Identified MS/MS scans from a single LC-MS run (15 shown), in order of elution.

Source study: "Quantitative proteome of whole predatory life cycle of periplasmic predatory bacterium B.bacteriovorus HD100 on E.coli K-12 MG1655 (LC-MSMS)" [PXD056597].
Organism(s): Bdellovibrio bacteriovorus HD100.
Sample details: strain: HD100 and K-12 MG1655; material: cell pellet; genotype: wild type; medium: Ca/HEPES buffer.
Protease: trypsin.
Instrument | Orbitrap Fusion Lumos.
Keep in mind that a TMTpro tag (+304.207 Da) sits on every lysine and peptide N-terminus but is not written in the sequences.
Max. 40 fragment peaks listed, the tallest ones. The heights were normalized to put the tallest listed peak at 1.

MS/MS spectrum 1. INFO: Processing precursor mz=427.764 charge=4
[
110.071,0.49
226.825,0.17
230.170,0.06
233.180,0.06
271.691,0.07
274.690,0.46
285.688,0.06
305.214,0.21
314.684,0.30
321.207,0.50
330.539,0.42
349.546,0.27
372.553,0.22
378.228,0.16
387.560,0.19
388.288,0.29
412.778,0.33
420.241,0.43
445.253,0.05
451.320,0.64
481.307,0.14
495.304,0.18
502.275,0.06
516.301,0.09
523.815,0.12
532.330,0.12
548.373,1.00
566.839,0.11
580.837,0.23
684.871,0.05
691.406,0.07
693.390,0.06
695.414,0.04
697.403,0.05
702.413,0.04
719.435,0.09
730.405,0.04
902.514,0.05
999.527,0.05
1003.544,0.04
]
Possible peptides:
1) DKHGNPK [0.95]
Fragment matches:
[
110.071,0.49 imm(H)
226.825,0.17 ?
230.170,0.06 ?
233.180,0.06 ?
271.691,0.07 ?
274.690,0.46 y2²⁺
285.688,0.06 ?
305.214,0.21 tag ion
314.684,0.30 ?
321.207,0.50 ?
330.539,0.42 b3³⁺
349.546,0.27 b4³⁺
372.553,0.22 ?
378.228,0.16 ?
387.560,0.19 b5³⁺
388.288,0.29 ?
412.778,0.33 ?
420.241,0.43 b1
445.253,0.05 ?
451.320,0.64 y1
481.307,0.14 ?
495.304,0.18 b3²⁺
502.275,0.06 ?
516.301,0.09 ?
523.815,0.12 b4²⁺
532.330,0.12 ?
548.373,1.00 y2
566.839,0.11 ?
580.837,0.23 b5²⁺
684.871,0.05 ?
691.406,0.07 ?
693.390,0.06 ?
695.414,0.04 ?
697.403,0.05 ?
702.413,0.04 y4-NH3
719.435,0.09 y4
730.405,0.04 ?
902.514,0.05 ?
999.527,0.05 ?
1003.544,0.04 ?
]

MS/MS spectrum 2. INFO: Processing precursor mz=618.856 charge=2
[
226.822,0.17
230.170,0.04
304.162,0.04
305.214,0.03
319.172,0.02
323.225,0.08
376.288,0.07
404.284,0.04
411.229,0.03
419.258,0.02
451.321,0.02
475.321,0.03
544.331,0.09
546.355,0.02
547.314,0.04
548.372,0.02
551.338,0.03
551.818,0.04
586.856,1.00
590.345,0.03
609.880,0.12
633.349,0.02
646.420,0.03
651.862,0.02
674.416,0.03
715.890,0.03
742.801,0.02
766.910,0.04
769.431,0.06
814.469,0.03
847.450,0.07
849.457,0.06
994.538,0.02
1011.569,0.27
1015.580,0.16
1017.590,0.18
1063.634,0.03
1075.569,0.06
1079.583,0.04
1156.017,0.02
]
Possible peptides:
1) VAAQM[Oxidation]GLAR [0.90]
Fragment matches:
[
226.822,0.17 ?
230.170,0.04 ?
304.162,0.04 ?
305.214,0.03 tag ion
319.172,0.02 ?
323.225,0.08 ?
376.288,0.07 a1
404.284,0.04 b1
411.229,0.03 ?
419.258,0.02 ?
451.321,0.02 ?
475.321,0.03 b2
544.331,0.09 ?
546.355,0.02 b3
547.314,0.04 ?
548.372,0.02 ?
551.338,0.03 ?
551.818,0.04 ?
586.856,1.00 prec-CH4SO²⁺
590.345,0.03 ?
609.880,0.12 ?
633.349,0.02 ?
646.420,0.03 a4
651.862,0.02 ?
674.416,0.03 b4
715.890,0.03 ?
742.801,0.02 ?
766.910,0.04 ?
769.431,0.06 y8-CH4SO
814.469,0.03 b6-CH4SO
847.450,0.07 ?
849.457,0.06 ?
994.538,0.02 ?
1011.569,0.27 ?
1015.580,0.16 ?
1017.590,0.18 ?
1063.634,0.03 ?
1075.569,0.06 ?
1079.583,0.04 ?
1156.017,0.02 ?
]

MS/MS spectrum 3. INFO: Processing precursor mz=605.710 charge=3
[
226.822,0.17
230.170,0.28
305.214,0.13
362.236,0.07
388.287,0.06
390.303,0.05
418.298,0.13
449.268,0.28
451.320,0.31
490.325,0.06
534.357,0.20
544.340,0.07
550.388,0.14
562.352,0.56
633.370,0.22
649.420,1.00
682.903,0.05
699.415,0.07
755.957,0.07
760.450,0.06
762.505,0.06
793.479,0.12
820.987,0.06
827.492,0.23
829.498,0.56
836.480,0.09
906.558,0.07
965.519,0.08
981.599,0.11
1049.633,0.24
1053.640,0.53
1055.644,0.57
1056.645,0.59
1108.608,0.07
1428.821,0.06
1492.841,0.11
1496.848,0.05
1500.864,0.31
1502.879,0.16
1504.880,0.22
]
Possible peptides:
1) IKEGNDVK [0.90]
Fragment matches:
[
226.822,0.17 ?
230.170,0.28 ?
305.214,0.13 tag ion
362.236,0.07 ?
388.287,0.06 ?
390.303,0.05 a1
418.298,0.13 b1
449.268,0.28 ?
451.320,0.31 y1
490.325,0.06 b3²⁺
534.357,0.20 ?
544.340,0.07 ?
550.388,0.14 y2
562.352,0.56 ?
633.370,0.22 b6²⁺
649.420,1.00 ?
682.903,0.05 b7²⁺
699.415,0.07 y7²⁺
755.957,0.07 ?
760.450,0.06 ?
762.505,0.06 ?
793.479,0.12 ?
820.987,0.06 ?
827.492,0.23 ?
829.498,0.56 ?
836.480,0.09 y5
906.558,0.07 ?
965.519,0.08 y6
981.599,0.11 ?
1049.633,0.24 ?
1053.640,0.53 ?
1055.644,0.57 ?
1056.645,0.59 ?
1108.608,0.07 ?
1428.821,0.06 ?
1492.841,0.11 ?
1496.848,0.05 ?
1500.864,0.31 ?
1502.879,0.16 ?
1504.880,0.22 ?
]

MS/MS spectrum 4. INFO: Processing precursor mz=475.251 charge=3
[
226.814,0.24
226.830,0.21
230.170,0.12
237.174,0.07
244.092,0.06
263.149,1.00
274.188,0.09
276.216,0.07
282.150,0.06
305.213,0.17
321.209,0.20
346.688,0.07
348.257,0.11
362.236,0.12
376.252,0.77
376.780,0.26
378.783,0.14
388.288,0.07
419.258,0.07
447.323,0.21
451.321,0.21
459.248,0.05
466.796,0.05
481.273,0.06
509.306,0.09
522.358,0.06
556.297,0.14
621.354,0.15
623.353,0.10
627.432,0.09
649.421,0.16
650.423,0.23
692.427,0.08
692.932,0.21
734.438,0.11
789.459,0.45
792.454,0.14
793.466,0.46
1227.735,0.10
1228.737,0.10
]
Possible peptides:
1) GFNSGTPFHR [0.90]
Fragment matches:
[
226.814,0.24 ?
226.830,0.21 ?
230.170,0.12 ?
237.174,0.07 ?
244.092,0.06 ?
263.149,1.00 ?
274.188,0.09 ?
276.216,0.07 ?
282.150,0.06 ?
305.213,0.17 tag ion
321.209,0.20 ?
346.688,0.07 ?
348.257,0.11 ?
362.236,0.12 b1
376.252,0.77 ?
376.780,0.26 ?
378.783,0.14 ?
388.288,0.07 ?
419.258,0.07 ?
447.323,0.21 ?
451.321,0.21 ?
459.248,0.05 y3
466.796,0.05 ?
481.273,0.06 ?
509.306,0.09 b2
522.358,0.06 ?
556.297,0.14 y4
621.354,0.15 ?
623.353,0.10 b3
627.432,0.09 ?
649.421,0.16 ?
650.423,0.23 ?
692.427,0.08 ?
692.932,0.21 ?
734.438,0.11 ?
789.459,0.45 ?
792.454,0.14 ?
793.466,0.46 ?
1227.735,0.10 ?
1228.737,0.10 ?
]

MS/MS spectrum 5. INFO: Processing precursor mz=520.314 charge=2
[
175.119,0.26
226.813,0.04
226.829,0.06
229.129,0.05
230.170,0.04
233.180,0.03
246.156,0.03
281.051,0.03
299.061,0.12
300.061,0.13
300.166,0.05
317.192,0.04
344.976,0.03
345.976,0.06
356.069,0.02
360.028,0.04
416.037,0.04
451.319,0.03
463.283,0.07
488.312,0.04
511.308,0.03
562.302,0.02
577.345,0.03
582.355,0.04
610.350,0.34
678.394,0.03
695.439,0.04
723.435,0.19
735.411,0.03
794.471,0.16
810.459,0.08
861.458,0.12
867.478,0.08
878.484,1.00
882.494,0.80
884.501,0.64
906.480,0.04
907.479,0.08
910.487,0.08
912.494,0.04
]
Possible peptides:
1) GTFIAAR [0.95]
Fragment matches:
[
175.119,0.26 y1
226.813,0.04 ?
226.829,0.06 ?
229.129,0.05 y2-NH3
230.170,0.04 ?
233.180,0.03 ?
246.156,0.03 y2
281.051,0.03 ?
299.061,0.12 ?
300.061,0.13 ?
300.166,0.05 y3-NH3
317.192,0.04 y3
344.976,0.03 ?
345.976,0.06 ?
356.069,0.02 ?
360.028,0.04 ?
416.037,0.04 ?
451.319,0.03 ?
463.283,0.07 b2
488.312,0.04 ?
511.308,0.03 prec-H2O²⁺
562.302,0.02 ?
577.345,0.03 y5
582.355,0.04 a3
610.350,0.34 b3
678.394,0.03 y6
695.439,0.04 a4
723.435,0.19 b4
735.411,0.03 ?
794.471,0.16 b5
810.459,0.08 ?
861.458,0.12 ?
867.478,0.08 ?
878.484,1.00 ?
882.494,0.80 ?
884.501,0.64 ?
906.480,0.04 ?
907.479,0.08 ?
910.487,0.08 ?
912.494,0.04 ?
]

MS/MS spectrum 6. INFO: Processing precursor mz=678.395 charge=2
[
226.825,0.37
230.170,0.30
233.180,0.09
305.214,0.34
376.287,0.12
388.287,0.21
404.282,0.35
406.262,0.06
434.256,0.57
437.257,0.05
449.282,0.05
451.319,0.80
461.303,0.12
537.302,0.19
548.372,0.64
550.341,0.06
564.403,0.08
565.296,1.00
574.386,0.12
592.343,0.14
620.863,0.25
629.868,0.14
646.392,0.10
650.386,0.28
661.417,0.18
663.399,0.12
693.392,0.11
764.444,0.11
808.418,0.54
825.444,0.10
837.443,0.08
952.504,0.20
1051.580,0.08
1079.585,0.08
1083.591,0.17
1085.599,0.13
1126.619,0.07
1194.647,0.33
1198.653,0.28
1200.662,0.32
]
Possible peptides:
1) VGMTDKP [0.99]
Fragment matches:
[
226.825,0.37 ?
230.170,0.30 ?
233.180,0.09 ?
305.214,0.34 tag ion
376.287,0.12 a1
388.287,0.21 ?
404.282,0.35 b1
406.262,0.06 ?
434.256,0.57 ?
437.257,0.05 ?
449.282,0.05 ?
451.319,0.80 ?
461.303,0.12 b2
537.302,0.19 ?
548.372,0.64 y2
550.341,0.06 ?
564.403,0.08 ?
565.296,1.00 ?
574.386,0.12 ?
592.343,0.14 b3
620.863,0.25 b6²⁺
629.868,0.14 ?
646.392,0.10 ?
650.386,0.28 ?
661.417,0.18 ?
663.399,0.12 y3
693.392,0.11 b4
764.444,0.11 y4
808.418,0.54 b5
825.444,0.10 ?
837.443,0.08 ?
952.504,0.20 y6
1051.580,0.08 ?
1079.585,0.08 ?
1083.591,0.17 ?
1085.599,0.13 ?
1126.619,0.07 ?
1194.647,0.33 ?
1198.653,0.28 ?
1200.662,0.32 ?
]

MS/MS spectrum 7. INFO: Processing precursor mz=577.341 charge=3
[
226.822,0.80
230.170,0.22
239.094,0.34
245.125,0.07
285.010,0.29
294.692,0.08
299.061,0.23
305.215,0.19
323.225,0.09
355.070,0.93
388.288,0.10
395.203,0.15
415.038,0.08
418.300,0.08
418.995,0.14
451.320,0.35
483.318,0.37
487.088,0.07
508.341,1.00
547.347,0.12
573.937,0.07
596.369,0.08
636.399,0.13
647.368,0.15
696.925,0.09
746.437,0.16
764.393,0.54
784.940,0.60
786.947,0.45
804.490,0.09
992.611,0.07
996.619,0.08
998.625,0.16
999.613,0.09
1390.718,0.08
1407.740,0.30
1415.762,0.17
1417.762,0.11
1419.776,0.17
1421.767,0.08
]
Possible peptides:
1) KLDQIEGYR [0.90]
Fragment matches:
[
226.822,0.80 ?
230.170,0.22 ?
239.094,0.34 ?
245.125,0.07 ?
285.010,0.29 ?
294.692,0.08 ?
299.061,0.23 ?
305.215,0.19 tag ion
323.225,0.09 ?
355.070,0.93 ?
388.288,0.10 ?
395.203,0.15 y3
415.038,0.08 ?
418.300,0.08 ?
418.995,0.14 ?
451.320,0.35 ?
483.318,0.37 b3²⁺
487.088,0.07 ?
508.341,1.00 ?
547.347,0.12 b4²⁺
573.937,0.07 ?
596.369,0.08 ?
636.399,0.13 ?
647.368,0.15 ?
696.925,0.09 b7²⁺
746.437,0.16 ?
764.393,0.54 ?
784.940,0.60 ?
786.947,0.45 ?
804.490,0.09 ?
992.611,0.07 ?
996.619,0.08 ?
998.625,0.16 ?
999.613,0.09 ?
1390.718,0.08 ?
1407.740,0.30 ?
1415.762,0.17 ?
1417.762,0.11 ?
1419.776,0.17 ?
1421.767,0.08 ?
]

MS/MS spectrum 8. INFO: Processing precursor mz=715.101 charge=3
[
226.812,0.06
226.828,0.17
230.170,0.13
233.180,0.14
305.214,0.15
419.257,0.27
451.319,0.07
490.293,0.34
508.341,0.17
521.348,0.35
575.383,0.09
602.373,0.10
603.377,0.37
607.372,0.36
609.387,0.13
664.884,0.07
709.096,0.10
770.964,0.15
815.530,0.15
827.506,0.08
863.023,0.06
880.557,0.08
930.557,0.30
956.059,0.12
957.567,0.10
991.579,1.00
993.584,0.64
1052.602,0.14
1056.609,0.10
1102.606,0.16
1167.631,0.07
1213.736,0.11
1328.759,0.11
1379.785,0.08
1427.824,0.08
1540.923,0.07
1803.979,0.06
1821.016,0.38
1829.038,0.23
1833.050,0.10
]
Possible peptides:
1) NAILVDGDKTGK [0.99]
Fragment matches:
[
226.812,0.06 ?
226.828,0.17 ?
230.170,0.13 ?
233.180,0.14 ?
305.214,0.15 tag ion
419.257,0.27 b1
451.319,0.07 y1
490.293,0.34 b2
508.341,0.17 y2
521.348,0.35 y4²⁺
575.383,0.09 a3
602.373,0.10 ?
603.377,0.37 b3
607.372,0.36 y6²⁺
609.387,0.13 y3
664.884,0.07 y7²⁺
709.096,0.10 prec-H2O³⁺
770.964,0.15 y9²⁺
815.530,0.15 b5
827.506,0.08 y10²⁺
863.023,0.06 y11²⁺
880.557,0.08 ?
930.557,0.30 b6
956.059,0.12 ?
957.567,0.10 ?
991.579,1.00 ?
993.584,0.64 ?
1052.602,0.14 ?
1056.609,0.10 ?
1102.606,0.16 b8
1167.631,0.07 ?
1213.736,0.11 y6
1328.759,0.11 y7
1379.785,0.08 ?
1427.824,0.08 y8
1540.923,0.07 y9
1803.979,0.06 ?
1821.016,0.38 ?
1829.038,0.23 ?
1833.050,0.10 ?
]

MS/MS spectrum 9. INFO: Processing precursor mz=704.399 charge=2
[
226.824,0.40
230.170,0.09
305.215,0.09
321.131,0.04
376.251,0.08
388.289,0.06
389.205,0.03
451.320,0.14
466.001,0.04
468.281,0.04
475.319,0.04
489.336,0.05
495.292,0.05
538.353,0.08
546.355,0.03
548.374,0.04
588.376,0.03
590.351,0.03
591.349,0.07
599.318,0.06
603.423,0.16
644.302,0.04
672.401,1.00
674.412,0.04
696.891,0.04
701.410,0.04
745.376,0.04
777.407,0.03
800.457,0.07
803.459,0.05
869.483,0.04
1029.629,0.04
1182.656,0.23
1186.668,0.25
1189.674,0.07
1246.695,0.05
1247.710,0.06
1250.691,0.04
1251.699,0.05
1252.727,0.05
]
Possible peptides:
1) AVAQELIGM[Oxidation]R [0.90]
Fragment matches:
[
226.824,0.40 ?
230.170,0.09 ?
305.215,0.09 tag ion
321.131,0.04 ?
376.251,0.08 b1
388.289,0.06 ?
389.205,0.03 ?
451.320,0.14 ?
466.001,0.04 ?
468.281,0.04 ?
475.319,0.04 b2
489.336,0.05 ?
495.292,0.05 ?
538.353,0.08 ?
546.355,0.03 b3
548.374,0.04 ?
588.376,0.03 ?
590.351,0.03 ?
591.349,0.07 ?
599.318,0.06 ?
603.423,0.16 ?
644.302,0.04 ?
672.401,1.00 prec-CH4SO²⁺
674.412,0.04 b4
696.891,0.04 ?
701.410,0.04 ?
745.376,0.04 ?
777.407,0.03 ?
800.457,0.07 ?
803.459,0.05 b5
869.483,0.04 y8-CH4SO
1029.629,0.04 b7
1182.656,0.23 ?
1186.668,0.25 ?
1189.674,0.07 ?
1246.695,0.05 ?
1247.710,0.06 ?
1250.691,0.04 ?
1251.699,0.05 ?
1252.727,0.05 ?
]

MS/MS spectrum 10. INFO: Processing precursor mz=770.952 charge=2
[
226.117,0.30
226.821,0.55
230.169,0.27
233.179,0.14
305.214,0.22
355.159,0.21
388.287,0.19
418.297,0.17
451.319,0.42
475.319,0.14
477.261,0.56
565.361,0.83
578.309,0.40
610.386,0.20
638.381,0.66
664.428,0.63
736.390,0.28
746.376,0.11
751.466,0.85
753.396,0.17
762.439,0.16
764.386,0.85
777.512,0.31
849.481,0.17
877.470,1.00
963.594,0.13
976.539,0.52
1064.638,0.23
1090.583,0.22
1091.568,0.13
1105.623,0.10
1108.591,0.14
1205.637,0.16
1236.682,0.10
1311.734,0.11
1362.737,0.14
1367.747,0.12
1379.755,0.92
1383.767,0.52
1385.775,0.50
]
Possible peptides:
1) GDTWIVNK [0.99]
Fragment matches:
[
226.117,0.30 ?
226.821,0.55 ?
230.169,0.27 ?
233.179,0.14 ?
305.214,0.22 tag ion
355.159,0.21 ?
388.287,0.19 ?
418.297,0.17 ?
451.319,0.42 y1
475.319,0.14 ?
477.261,0.56 b2
565.361,0.83 y2
578.309,0.40 b3
610.386,0.20 ?
638.381,0.66 ?
664.428,0.63 y3
736.390,0.28 a4
746.376,0.11 b4-H2O
751.466,0.85 ?
753.396,0.17 ?
762.439,0.16 prec-NH3²⁺
764.386,0.85 b4
777.512,0.31 y4
849.481,0.17 a5
877.470,1.00 b5
963.594,0.13 y5
976.539,0.52 b6
1064.638,0.23 y6
1090.583,0.22 b7
1091.568,0.13 ?
1105.623,0.10 ?
1108.591,0.14 ?
1205.637,0.16 ?
1236.682,0.10 ?
1311.734,0.11 ?
1362.737,0.14 ?
1367.747,0.12 ?
1379.755,0.92 ?
1383.767,0.52 ?
1385.775,0.50 ?
]

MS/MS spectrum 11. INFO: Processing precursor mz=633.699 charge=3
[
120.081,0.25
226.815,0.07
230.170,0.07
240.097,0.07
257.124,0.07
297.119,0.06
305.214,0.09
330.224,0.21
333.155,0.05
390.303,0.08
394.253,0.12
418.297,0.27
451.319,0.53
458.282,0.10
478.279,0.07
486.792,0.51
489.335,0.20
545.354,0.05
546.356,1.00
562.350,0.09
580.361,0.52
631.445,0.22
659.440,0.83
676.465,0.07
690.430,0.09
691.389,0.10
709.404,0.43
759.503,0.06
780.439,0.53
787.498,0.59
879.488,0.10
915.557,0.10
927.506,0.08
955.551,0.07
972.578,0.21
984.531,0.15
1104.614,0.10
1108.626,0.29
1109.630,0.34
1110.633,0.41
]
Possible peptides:
1) IAGLQQGFAEEK [0.99]
Fragment matches:
[
120.081,0.25 imm(F)
226.815,0.07 ?
230.170,0.07 ?
240.097,0.07 ?
257.124,0.07 internal QQ
297.119,0.06 ?
305.214,0.09 tag ion
330.224,0.21 ?
333.155,0.05 internal QGF
390.303,0.08 a1
394.253,0.12 ?
418.297,0.27 b1
451.319,0.53 y1
458.282,0.10 ?
478.279,0.07 ?
486.792,0.51 ?
489.335,0.20 b2
545.354,0.05 ?
546.356,1.00 b3
562.350,0.09 y2-H2O
580.361,0.52 y2
631.445,0.22 a4
659.440,0.83 b4
676.465,0.07 ?
690.430,0.09 ?
691.389,0.10 y3-H2O
709.404,0.43 y3
759.503,0.06 a5
780.439,0.53 y4
787.498,0.59 b5
879.488,0.10 ?
915.557,0.10 b6
927.506,0.08 y5
955.551,0.07 b7-NH3
972.578,0.21 b7
984.531,0.15 y6
1104.614,0.10 ?
1108.626,0.29 ?
1109.630,0.34 ?
1110.633,0.41 ?
]

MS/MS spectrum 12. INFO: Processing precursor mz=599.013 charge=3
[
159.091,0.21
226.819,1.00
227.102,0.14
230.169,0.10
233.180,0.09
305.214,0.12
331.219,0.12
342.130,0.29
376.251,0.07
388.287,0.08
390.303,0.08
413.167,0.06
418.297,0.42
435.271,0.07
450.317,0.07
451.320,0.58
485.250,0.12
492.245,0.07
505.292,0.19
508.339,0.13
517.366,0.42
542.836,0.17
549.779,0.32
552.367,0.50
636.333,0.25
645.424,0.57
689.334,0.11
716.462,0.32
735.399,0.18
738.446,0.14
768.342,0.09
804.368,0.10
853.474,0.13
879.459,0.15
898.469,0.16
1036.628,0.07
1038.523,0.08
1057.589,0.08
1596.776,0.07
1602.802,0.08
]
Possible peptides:
1) LVQAPEDWTK [0.99]
Fragment matches:
[
159.091,0.21 imm(W)
226.819,1.00 ?
227.102,0.14 internal PE
230.169,0.10 ?
233.180,0.09 ?
305.214,0.12 tag ion
331.219,0.12 ?
342.130,0.29 internal PED
376.251,0.07 ?
388.287,0.08 ?
390.303,0.08 a1
413.167,0.06 internal APED
418.297,0.42 b1
435.271,0.07 ?
450.317,0.07 ?
451.320,0.58 y1
485.250,0.12 ?
492.245,0.07 ?
505.292,0.19 ?
508.339,0.13 ?
517.366,0.42 b2
542.836,0.17 ?
549.779,0.32 ?
552.367,0.50 y2
636.333,0.25 ?
645.424,0.57 b3
689.334,0.11 ?
716.462,0.32 b4
735.399,0.18 ?
738.446,0.14 y3
768.342,0.09 ?
804.368,0.10 ?
853.474,0.13 y4
879.459,0.15 ?
898.469,0.16 ?
1036.628,0.07 ?
1038.523,0.08 ?
1057.589,0.08 b7
1596.776,0.07 ?
1602.802,0.08 ?
]

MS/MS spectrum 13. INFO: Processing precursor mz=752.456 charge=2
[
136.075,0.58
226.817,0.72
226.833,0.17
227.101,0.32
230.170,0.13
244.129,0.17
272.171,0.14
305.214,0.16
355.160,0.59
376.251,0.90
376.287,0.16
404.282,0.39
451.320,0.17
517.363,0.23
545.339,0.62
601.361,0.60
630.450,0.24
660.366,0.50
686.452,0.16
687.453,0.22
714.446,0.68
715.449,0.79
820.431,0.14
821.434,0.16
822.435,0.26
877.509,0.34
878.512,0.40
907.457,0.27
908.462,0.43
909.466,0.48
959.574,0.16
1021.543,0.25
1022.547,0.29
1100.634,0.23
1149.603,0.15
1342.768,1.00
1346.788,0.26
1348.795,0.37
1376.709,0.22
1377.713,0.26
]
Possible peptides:
1) VLIVDDSAVIR [0.99]
Fragment matches:
[
136.075,0.58 ?
226.817,0.72 ?
226.833,0.17 ?
227.101,0.32 ?
230.170,0.13 ?
244.129,0.17 ?
272.171,0.14 ?
305.214,0.16 tag ion
355.160,0.59 ?
376.251,0.90 ?
376.287,0.16 a1
404.282,0.39 b1
451.320,0.17 ?
517.363,0.23 b2
545.339,0.62 y5
601.361,0.60 ?
630.450,0.24 b3
660.366,0.50 y6
686.452,0.16 ?
687.453,0.22 ?
714.446,0.68 ?
715.449,0.79 ?
820.431,0.14 ?
821.434,0.16 ?
822.435,0.26 ?
877.509,0.34 ?
878.512,0.40 ?
907.457,0.27 ?
908.462,0.43 ?
909.466,0.48 ?
959.574,0.16 b6
1021.543,0.25 ?
1022.547,0.29 ?
1100.634,0.23 y10
1149.603,0.15 ?
1342.768,1.00 ?
1346.788,0.26 ?
1348.795,0.37 ?
1376.709,0.22 ?
1377.713,0.26 ?
]
Apparently also in the isolation window: APAGLYPEQLSGTAFTAPR [z=3] - 272.17 -> y2, 601.36 -> b4, 714.45 -> b5, 820.43 -> y8, 877.51 -> b6, 907.46 -> y9

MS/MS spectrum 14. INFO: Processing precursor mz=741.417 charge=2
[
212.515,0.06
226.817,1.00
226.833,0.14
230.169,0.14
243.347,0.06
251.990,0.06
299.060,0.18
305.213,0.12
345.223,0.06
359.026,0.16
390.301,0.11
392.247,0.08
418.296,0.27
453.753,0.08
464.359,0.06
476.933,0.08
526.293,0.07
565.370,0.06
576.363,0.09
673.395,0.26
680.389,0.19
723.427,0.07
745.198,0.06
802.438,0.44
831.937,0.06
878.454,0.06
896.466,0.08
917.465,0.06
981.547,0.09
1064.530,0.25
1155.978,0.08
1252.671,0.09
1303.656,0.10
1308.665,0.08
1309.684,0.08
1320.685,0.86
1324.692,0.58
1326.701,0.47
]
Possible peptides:
1) IFDESLQLGR [0.99]
Fragment matches:
[
212.515,0.06 ?
226.817,1.00 ?
226.833,0.14 ?
230.169,0.14 ?
243.347,0.06 ?
251.990,0.06 ?
299.060,0.18 ?
305.213,0.12 tag ion
345.223,0.06 y3
359.026,0.16 ?
390.301,0.11 a1
392.247,0.08 ?
418.296,0.27 b1
453.753,0.08 ?
464.359,0.06 ?
476.933,0.08 ?
526.293,0.07 ?
565.370,0.06 ?
576.363,0.09 ?
673.395,0.26 y6
680.389,0.19 b3
723.427,0.07 ?
745.198,0.06 ?
802.438,0.44 y7
831.937,0.06 ?
878.454,0.06 b5-H2O
896.466,0.08 b5
917.465,0.06 y8
981.547,0.09 ?
1064.530,0.25 y9
1155.978,0.08 ?
1252.671,0.09 ?
1303.656,0.10 ?
1308.665,0.08 ?
1309.684,0.08 ?
1320.685,0.86 ?
1324.692,0.58 ?
1326.701,0.47 ?
]

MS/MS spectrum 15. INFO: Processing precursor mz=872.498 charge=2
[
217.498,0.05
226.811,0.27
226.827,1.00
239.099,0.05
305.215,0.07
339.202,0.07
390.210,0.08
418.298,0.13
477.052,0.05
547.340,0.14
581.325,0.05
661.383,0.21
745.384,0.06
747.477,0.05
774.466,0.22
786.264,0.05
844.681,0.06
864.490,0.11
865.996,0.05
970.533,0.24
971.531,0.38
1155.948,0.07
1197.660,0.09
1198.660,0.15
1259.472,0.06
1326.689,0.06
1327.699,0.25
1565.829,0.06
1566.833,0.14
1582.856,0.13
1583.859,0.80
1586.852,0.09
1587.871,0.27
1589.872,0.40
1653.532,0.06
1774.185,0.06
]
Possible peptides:
1) IENIPQILEQSR [0.90]
Fragment matches:
[
217.498,0.05 ?
226.811,0.27 ?
226.827,1.00 ?
239.099,0.05 ?
305.215,0.07 tag ion
339.202,0.07 ?
390.210,0.08 y3
418.298,0.13 b1
477.052,0.05 ?
547.340,0.14 b2
581.325,0.05 ?
661.383,0.21 b3
745.384,0.06 ?
747.477,0.05 ?
774.466,0.22 b4
786.264,0.05 ?
844.681,0.06 ?
864.490,0.11 ?
865.996,0.05 ?
970.533,0.24 y8
971.531,0.38 ?
1155.948,0.07 ?
1197.660,0.09 y10
1198.660,0.15 ?
1259.472,0.06 ?
1326.689,0.06 y11
1327.699,0.25 ?
1565.829,0.06 ?
1566.833,0.14 ?
1582.856,0.13 ?
1583.859,0.80 ?
1586.852,0.09 ?
1587.871,0.27 ?
1589.872,0.40 ?
1653.532,0.06 ?
1774.185,0.06 ?
]